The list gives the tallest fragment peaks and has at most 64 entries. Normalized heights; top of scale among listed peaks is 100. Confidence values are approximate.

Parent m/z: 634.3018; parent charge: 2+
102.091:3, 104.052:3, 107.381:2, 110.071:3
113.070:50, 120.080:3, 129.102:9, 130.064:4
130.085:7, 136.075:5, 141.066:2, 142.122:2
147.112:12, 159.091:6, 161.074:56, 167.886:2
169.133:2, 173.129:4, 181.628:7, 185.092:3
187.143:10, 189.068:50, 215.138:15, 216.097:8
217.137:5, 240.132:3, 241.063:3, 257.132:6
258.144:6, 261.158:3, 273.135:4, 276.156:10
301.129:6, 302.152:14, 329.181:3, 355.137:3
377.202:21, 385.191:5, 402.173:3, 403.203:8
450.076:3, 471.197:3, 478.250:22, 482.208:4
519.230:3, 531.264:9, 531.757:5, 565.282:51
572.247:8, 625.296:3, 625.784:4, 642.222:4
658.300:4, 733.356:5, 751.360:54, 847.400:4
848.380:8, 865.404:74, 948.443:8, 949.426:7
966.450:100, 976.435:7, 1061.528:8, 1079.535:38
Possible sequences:
  GMLTNWSTTEK	99%
PTMs: none | Chemical formula: C54H86N14O19S | Monoisotopic mass: 1266.5914 Da | Mass error: -1.9 ppm | Share of listed intensity explained: 81% | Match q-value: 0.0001 | Source protein: Small ribosomal subunit protein uS2c (rps2, P56797) | Organism: Arabidopsis thaliana | Order not shown by the fragments: G1-M2
Identified fragments: y8 = 966.450; y7 = 865.404; a2 = 161.074; y6 = 751.360; y5 = 565.282; b2 = 189.068; y9 = 1079.535; y4 = 478.250; y3 = 377.202; int(LT) = 215.138; b3 = 302.152; y1 = 147.112; y2 = 276.156; int(LT-28) = 187.143; y9-18^2+ = 531.264; y1-18 = 129.102; y8-18 = 948.443; b4 = 403.203; y7-17 = 848.380; int(TN) = 216.097; y9-18 = 1061.528; y8-17 = 949.426; y1-17 = 130.085; int(NW) = 301.129; imm W = 159.091; y2-18 = 258.144; b4-18 = 385.191; y9-17^2+ = 531.757; y6-18 = 733.356; int(NW-28) = 273.135; parent-17^2+ = 625.784; y7-18 = 847.400; int(LTN) = 329.181; int(TNW) = 402.173; parent-18^2+ = 625.296; imm M = 104.052

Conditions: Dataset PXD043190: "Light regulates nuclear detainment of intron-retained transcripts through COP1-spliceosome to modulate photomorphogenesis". The sample is from Arabidopsis thaliana. The study asks how light and the E3 ligase COP1 control intron retention and nuclear detainment of intron-retained transcripts through the spliceosome during Arabidopsis seedling photomorphogenesis. For this proteomics part, tagged dominant cop1-6 suppressor proteins (DCS1–DCS6) were immunoprecipitated from overexpression lines, and co-purified proteins were identified to define the DCS interactomes and their links to the spliceosome. Experimental condition: genotype: DCS3 overexpression (HA tag); treatment: immunoprecipitation bait DCS3 (HA tag). Cleaved with trypsin. Note that the data were acquired on Orbitrap Fusion with HCD fragmentation.